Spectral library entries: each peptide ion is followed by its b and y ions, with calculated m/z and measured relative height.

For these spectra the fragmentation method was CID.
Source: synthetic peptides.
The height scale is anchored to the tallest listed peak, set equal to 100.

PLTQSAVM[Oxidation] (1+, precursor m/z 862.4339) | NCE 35
265.122	2	y2
312.192	9	b3
336.159	2	y3
423.191	5	y4
440.250	34	b4
527.282	14	b5
551.249	10	y5
598.320	47	b6
652.297	17	y6
697.388	100	b7

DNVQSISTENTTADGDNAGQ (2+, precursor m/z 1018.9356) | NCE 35
457.204	3	b4
544.236	3	b5
561.226	3	y6
657.320	17	b6
676.253	9	y7
744.352	4	b7
747.290	10	y8
845.400	5	b8
848.338	10	y9
949.386	9	y10
974.443	20	b9
1063.429	30	y11
1088.485	6	b10
1189.533	10	b11
1192.471	12	y12
1290.581	5	b12
1293.519	13	y13
1361.618	8	b13
1380.551	100	y14
1476.645	6	b14
1493.635	4	y15
1580.667	10	y16
1648.693	2	b16
1708.726	3	y17
1762.736	3	b17
1833.773	3	b18
1890.795	2	b19

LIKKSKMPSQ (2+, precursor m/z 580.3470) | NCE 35
227.175	4	b2
234.108	7	y2
295.652	1	y5(2+)
331.161	34	y3
355.270	6	b3
403.215	9	y7(2+)
462.202	25	y4
463.796	10	b8(2+)
467.263	100	y8(2+)
483.365	12	b4
507.312	36	b9(2+)
523.805	21	y9(2+)
570.397	19	b5
590.297	7	y5
677.329	63	y6
698.492	13	b6
805.424	89	y7
829.533	45	b7
926.586	4	b8
933.519	34	y8
1013.618	12	b9

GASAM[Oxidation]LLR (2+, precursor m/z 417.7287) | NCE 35
129.066	4	b2
175.119	20	y1
216.098	5	b3
274.665	2	y4(2+)
287.135	4	b4
288.203	17	y2
310.183	2	y5(2+)
353.699	100	y6(2+)
389.218	5	y7(2+)
401.287	12	y3
434.170	4	b5
547.254	9	b6
548.323	28	y4
619.360	14	y5
660.339	21	b7
706.392	29	y6

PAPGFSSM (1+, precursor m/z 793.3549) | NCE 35
470.240	3	b5
557.272	4	b6
625.265	100	y6
644.304	3	b7
696.302	2	y7

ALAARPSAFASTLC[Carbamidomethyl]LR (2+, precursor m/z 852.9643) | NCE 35
256.166	2	b3
288.203	2	y2
327.203	4	b4
369.716	1	b8(2+)
448.234	3	y3
478.769	7	b10(2+)
483.304	15	b5
484.255	6	y8(2+)
522.285	5	b11(2+)
561.318	7	y4
563.290	2	y10(2+)
611.816	2	y11(2+)
629.351	2	b13(2+)
662.365	7	y5
667.389	4	b7
689.867	6	y12(2+)
709.366	4	b14(2+)
725.385	5	y13(2+)
738.426	5	b8
749.397	6	y6
760.904	8	y14(2+)
765.909	4	b15(2+)
817.446	5	y15(2+)
820.435	36	y7
885.494	8	b9
956.531	14	b10
967.503	10	y8
1038.540	6	y9
1043.563	9	b11
1125.572	7	y10
1144.611	14	b12
1222.625	100	y11
1257.695	12	b13
1417.726	6	b14
1530.810	10	b15

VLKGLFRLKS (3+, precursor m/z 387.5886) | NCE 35
171.131	1	b3(2+)
213.160	8	b2
234.145	1	y2
256.184	1	b5(2+)
325.703	2	y5(2+)
329.718	1	b6(2+)
341.255	1	b3
382.245	11	y6(2+)
407.769	1	b7(2+)
410.756	18	y7(2+)
464.311	1	b8(2+)
474.803	100	y8(2+)
503.330	1	y4
511.360	2	b5
528.358	18	b9(2+)
531.345	28	y9(2+)
650.398	2	y5
820.504	8	y7

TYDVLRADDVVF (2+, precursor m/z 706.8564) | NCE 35
265.118	14	b2
364.223	1	y3
380.145	4	b3
479.214	4	b4
517.287	2	y9(2+)
525.249	7	b9(2+)
574.801	100	y10(2+)
592.298	6	b5
594.277	3	y5
624.317	82	b11(2+)
656.333	3	y11(2+)
665.314	4	y6
748.399	10	b6
819.436	5	b7
821.415	7	y7
934.463	13	b8
1033.568	2	y9
1049.490	12	b9
1148.558	96	b10
1247.627	20	b11

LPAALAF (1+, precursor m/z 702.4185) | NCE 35
211.144	2	b2
237.123	1	y2
282.181	5	b3
350.207	1	y3
353.218	37	b4
421.245	6	y4
466.302	53	b5
492.282	6	y5
537.340	100	b6
589.334	6	y6

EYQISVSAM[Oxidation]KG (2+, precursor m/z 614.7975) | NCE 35
204.134	5	y2
293.113	3	b2
351.170	6	y3
404.715	1	y8(2+)
421.172	15	b3
422.207	17	y4
468.745	9	y9(2+)
509.239	97	y5
534.256	15	b4
550.276	2	y10(2+)
577.282	3	b10(2+)
608.307	17	y6
621.288	2	b5
695.339	100	y7
720.356	10	b6
807.388	4	b7
808.423	35	y8
936.482	14	y9
1025.461	5	b9

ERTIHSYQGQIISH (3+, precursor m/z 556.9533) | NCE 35
156.077	1	y1
243.109	27	y2
250.645	3	b4(2+)
286.151	2	b2
299.171	4	y5(2+)
319.174	23	b5(2+)
327.682	2	y6(2+)
356.193	13	y3
362.690	29	b6(2+)
387.199	4	b3
391.711	7	y7(2+)
444.222	25	b7(2+)
469.277	16	y4
473.243	7	y8(2+)
500.283	25	b4
508.251	100	b8(2+)
516.759	8	y9(2+)
536.762	9	b9(2+)
585.289	9	y10(2+)
597.336	5	y5
600.791	43	b10(2+)
637.342	43	b5
641.831	2	y11(2+)
654.357	62	y6
657.333	49	b11(2+)
692.354	8	y12(2+)
713.875	48	b12(2+)
724.374	11	b6
757.392	56	b13(2+)
770.405	2	y13(2+)
782.416	22	y7
887.437	11	b7
945.479	13	y8
1015.496	5	b8
1032.511	11	y9
1072.517	1	b9
1200.576	2	b10